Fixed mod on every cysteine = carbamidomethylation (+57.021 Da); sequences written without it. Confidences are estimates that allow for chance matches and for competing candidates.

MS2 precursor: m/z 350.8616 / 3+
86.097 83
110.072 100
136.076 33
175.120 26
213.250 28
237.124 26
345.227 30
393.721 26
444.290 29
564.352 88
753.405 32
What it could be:
  HAVDPSVVAR (90%)
Mods: none
Formula: C45H75N15O14
Matched intensity: 37%
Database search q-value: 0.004
Neutral mass: 1049.563 Da
Annotation: imm H at 110.072, y3 at 345.227, y4 at 444.290, y1 at 175.120

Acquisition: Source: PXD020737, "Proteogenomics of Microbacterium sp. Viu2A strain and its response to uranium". organism=Microbacterium sp. The digestion used trypsin. What were the spectra measured on? Q Exactive HF.